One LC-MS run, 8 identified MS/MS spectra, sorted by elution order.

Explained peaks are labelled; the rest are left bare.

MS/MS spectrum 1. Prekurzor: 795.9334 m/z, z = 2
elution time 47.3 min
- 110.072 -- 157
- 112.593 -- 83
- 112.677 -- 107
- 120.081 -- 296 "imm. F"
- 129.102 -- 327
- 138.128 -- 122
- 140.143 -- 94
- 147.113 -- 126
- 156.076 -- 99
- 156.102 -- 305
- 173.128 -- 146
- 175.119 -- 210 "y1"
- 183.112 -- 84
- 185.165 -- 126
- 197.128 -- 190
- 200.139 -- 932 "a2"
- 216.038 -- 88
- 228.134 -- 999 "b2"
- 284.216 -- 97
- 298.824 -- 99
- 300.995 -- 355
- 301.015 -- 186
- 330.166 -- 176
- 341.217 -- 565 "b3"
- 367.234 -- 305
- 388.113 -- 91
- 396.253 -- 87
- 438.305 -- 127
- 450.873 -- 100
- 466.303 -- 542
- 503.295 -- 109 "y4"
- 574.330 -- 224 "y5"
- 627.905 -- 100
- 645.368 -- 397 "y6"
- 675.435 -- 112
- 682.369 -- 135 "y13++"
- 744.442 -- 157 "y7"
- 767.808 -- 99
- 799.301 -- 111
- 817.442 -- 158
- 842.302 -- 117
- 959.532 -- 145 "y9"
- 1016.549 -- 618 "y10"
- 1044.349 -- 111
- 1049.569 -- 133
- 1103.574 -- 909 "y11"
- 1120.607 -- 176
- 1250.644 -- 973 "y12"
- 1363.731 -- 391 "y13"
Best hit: NILFSGTNVAAGK[+72.0211]AR
Estimated probability: 0.85
Other contenders: none found
Mass error: -0.2 ppm; Stretches of unproven order: N1-I2, T7-N8, G12-A14

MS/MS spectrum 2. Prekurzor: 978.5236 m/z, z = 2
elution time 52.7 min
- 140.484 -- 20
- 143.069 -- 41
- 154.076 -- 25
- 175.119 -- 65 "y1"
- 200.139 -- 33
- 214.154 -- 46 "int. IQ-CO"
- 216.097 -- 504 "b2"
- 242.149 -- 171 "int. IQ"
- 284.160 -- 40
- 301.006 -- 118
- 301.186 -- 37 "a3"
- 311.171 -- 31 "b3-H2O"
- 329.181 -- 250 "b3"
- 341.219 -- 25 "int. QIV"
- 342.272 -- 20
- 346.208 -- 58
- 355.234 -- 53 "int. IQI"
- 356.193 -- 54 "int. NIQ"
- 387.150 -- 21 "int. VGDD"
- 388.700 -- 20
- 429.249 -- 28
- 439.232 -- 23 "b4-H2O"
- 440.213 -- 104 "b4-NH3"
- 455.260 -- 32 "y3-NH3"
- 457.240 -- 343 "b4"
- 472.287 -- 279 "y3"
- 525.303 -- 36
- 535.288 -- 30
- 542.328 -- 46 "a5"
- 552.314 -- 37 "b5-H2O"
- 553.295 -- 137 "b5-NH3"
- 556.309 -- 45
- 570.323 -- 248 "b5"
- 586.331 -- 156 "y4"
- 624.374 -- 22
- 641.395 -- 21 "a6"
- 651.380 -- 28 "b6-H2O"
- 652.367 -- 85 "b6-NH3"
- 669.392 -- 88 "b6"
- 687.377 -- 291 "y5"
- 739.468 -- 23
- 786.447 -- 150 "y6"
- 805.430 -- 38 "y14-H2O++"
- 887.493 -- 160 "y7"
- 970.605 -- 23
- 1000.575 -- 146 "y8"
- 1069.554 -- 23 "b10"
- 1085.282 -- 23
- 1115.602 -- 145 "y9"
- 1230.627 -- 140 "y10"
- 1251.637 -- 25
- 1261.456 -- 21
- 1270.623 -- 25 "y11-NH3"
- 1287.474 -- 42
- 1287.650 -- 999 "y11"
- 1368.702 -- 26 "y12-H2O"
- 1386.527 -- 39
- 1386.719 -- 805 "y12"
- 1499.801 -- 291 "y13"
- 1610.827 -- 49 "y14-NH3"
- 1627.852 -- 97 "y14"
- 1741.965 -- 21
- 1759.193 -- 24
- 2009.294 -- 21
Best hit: TNIQIVGDDLTVTNPK[+72.0211]R
Estimated probability: 0.90
Other contenders: none found
Mass error: +0.1 ppm; Stretches of unproven order: T1-N2, P15-K16

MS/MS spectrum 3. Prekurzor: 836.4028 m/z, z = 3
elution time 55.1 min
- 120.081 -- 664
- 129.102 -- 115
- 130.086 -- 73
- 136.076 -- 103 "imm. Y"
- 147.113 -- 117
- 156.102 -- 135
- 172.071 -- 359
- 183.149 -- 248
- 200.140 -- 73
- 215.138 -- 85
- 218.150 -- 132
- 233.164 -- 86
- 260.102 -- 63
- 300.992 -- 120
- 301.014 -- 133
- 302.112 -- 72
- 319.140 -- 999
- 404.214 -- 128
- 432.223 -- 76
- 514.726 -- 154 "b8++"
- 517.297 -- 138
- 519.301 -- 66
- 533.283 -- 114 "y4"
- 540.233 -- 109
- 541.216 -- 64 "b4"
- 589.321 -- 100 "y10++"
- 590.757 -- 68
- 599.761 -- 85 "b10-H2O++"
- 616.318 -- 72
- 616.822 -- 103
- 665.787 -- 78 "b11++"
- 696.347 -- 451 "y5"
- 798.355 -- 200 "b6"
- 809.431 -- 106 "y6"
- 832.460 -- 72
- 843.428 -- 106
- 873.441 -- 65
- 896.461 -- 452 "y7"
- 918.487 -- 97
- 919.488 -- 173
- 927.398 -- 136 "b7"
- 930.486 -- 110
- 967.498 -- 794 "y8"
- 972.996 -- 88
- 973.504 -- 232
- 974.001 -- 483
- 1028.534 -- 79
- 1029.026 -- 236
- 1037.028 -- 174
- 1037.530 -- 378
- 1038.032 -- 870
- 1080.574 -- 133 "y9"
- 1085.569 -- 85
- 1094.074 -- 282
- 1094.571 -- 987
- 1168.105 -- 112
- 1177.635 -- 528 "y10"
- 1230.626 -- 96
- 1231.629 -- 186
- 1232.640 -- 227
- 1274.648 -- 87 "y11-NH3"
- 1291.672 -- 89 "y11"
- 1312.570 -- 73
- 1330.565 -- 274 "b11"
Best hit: M[+15.9949]HQQGK[+72.0211]ETSTNPIASIYAWTR
Estimated probability: 0.90
Other contenders: none found
Mass error: -1.8 ppm; Stretches of unproven order: M1-Q4, G5-K6, S9-T10, A18-R21

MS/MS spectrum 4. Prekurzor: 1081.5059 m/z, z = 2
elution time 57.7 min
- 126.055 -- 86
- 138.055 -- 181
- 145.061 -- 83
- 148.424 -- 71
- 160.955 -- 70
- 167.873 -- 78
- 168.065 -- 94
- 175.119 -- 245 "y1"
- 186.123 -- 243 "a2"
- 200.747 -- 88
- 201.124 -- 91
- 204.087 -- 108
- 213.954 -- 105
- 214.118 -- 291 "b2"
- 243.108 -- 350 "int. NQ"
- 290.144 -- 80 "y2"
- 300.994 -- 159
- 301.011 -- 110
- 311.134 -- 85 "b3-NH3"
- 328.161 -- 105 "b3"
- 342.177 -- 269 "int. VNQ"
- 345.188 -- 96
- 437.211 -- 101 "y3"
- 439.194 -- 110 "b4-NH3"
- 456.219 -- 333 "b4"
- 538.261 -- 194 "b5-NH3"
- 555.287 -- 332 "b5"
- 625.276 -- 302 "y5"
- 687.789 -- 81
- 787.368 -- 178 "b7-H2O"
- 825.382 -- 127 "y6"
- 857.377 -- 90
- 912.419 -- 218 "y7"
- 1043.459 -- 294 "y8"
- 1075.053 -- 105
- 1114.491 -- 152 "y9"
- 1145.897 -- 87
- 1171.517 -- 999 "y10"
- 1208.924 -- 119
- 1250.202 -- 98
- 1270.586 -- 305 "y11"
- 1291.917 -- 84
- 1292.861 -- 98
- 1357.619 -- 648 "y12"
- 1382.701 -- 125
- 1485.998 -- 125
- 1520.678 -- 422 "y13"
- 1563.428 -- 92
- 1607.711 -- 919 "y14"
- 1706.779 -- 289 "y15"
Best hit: NVNQVSYSVGAMSK[+72.0211]GMFDR
Estimated probability: 0.90
Other contenders: none found
Mass error: +1.9 ppm; Stretches of unproven order: N1-V2, G15-M16

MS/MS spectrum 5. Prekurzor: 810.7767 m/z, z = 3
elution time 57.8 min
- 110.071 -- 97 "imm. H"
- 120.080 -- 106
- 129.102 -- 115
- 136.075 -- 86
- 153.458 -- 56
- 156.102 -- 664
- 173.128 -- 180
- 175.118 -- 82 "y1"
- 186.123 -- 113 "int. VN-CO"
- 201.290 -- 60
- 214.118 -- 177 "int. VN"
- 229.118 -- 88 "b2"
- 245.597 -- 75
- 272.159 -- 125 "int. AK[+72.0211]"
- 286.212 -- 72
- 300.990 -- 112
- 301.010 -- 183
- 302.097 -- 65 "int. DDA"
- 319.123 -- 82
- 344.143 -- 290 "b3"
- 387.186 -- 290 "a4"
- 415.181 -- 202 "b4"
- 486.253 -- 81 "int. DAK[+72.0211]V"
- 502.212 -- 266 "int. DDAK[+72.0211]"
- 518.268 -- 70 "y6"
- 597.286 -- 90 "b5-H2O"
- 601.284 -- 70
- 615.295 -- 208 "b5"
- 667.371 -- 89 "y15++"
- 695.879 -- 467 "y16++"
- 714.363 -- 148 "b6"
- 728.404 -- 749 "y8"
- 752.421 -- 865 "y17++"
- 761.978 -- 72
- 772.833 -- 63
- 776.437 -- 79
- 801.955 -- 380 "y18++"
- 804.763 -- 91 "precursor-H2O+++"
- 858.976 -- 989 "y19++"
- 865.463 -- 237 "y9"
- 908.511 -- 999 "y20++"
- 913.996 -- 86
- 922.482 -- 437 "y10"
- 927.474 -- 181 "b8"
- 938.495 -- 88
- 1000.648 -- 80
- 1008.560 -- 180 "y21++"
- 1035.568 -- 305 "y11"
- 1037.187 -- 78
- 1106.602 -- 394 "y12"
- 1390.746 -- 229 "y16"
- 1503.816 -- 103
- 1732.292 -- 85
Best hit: LDDAK[+72.0211]VNVLGGAVALGHPIGASGAR
Estimated probability: 0.90
Other contenders: none found
Mass error: +2.3 ppm; Stretches of unproven order: L1-D2, G11-V13, P18-I19, G20-A24

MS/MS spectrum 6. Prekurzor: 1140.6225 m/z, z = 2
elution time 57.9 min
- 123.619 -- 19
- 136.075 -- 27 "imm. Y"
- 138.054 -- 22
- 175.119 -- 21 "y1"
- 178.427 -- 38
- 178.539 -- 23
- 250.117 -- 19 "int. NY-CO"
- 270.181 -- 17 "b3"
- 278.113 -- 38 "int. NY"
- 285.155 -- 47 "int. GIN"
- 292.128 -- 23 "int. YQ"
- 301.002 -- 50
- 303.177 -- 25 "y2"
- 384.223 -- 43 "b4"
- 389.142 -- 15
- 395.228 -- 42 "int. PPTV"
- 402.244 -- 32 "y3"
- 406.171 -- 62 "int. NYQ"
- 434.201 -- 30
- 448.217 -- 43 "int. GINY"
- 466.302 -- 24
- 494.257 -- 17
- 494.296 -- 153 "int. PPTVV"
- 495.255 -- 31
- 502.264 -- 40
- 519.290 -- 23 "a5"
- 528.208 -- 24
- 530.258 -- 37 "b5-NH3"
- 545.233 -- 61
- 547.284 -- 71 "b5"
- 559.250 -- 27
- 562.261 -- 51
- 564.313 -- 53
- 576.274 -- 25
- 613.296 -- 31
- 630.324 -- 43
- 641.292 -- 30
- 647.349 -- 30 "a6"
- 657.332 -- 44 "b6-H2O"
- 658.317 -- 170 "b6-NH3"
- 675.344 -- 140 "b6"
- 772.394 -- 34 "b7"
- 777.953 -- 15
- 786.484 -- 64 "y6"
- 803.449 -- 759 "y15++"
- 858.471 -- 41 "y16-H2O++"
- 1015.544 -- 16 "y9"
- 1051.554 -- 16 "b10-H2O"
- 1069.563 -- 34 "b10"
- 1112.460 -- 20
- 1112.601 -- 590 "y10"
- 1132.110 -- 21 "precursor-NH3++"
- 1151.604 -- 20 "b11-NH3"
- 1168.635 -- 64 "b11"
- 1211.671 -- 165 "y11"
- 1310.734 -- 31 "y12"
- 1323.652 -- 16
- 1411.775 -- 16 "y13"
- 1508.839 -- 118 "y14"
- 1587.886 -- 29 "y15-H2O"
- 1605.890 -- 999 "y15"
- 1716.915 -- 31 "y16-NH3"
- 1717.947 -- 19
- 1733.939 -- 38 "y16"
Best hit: VGINYQPPTVVPGGDLAK[+72.0211]VQR
Estimated probability: 0.90
Other contenders: none found
Mass error: +1.3 ppm; Stretches of unproven order: V1-I3, G13-D15, L16-K18

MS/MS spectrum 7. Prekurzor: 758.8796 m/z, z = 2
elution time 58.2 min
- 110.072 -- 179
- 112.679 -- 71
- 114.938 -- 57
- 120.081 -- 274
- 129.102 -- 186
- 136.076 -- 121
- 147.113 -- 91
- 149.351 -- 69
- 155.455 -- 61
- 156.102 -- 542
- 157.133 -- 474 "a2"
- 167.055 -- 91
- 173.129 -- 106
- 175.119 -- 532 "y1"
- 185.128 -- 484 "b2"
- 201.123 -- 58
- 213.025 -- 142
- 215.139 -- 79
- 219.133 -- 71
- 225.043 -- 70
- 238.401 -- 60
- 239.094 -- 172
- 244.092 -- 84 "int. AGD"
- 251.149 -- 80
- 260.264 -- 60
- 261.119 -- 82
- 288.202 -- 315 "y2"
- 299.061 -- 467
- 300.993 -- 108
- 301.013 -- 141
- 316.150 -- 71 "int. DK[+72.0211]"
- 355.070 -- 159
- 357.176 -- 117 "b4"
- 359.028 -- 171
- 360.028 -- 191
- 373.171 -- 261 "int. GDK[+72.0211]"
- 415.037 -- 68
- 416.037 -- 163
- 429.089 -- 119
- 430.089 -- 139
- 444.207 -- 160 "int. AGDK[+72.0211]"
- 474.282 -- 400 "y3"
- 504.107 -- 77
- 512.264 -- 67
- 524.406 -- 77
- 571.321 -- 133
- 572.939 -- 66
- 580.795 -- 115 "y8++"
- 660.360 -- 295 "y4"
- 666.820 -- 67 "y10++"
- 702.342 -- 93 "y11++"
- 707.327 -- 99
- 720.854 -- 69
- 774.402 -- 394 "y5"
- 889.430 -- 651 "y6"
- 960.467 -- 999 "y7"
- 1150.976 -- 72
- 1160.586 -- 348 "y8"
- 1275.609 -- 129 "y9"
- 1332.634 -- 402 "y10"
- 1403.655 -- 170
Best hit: LAGDK[+72.0211]ADNWWLR
Estimated probability: 0.90
Other contenders: none found
Mass error: -1.6 ppm; Stretches of unproven order: none

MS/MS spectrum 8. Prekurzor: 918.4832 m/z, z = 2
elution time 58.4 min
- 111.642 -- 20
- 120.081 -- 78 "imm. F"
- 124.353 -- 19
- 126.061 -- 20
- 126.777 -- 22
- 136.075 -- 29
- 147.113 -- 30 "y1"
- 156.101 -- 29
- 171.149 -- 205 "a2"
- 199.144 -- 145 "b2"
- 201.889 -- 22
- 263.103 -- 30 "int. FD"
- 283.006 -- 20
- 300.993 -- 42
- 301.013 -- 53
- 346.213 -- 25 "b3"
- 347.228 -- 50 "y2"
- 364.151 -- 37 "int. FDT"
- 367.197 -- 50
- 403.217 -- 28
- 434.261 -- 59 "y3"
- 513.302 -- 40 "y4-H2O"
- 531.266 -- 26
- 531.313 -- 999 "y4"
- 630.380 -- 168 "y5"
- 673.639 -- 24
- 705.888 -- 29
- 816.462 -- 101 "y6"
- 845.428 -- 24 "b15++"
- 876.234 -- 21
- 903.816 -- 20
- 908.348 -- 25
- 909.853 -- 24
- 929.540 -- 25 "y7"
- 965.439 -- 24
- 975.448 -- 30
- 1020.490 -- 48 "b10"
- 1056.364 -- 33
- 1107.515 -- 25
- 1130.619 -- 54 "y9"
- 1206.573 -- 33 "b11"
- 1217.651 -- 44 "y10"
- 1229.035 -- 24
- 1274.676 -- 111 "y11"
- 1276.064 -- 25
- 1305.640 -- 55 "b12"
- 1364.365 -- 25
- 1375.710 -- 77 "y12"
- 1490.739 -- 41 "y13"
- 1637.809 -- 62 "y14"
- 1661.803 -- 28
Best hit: VVFDTGSSNLWVPSK[+72.0211]K
Estimated probability: 0.90
Other contenders: none found
Mass error: +2.9 ppm; Stretches of unproven order: S8-N9

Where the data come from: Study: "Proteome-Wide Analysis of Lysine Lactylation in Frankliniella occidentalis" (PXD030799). Taxon: Frankliniella sp. BIOUG14947-G11. Sample details: material: whole insect; extract: anti-lactyllysine immunoaffinity enrichment. Proteolytic enzyme: trypsin. These are HCD spectra acquired on Q Exactive HF.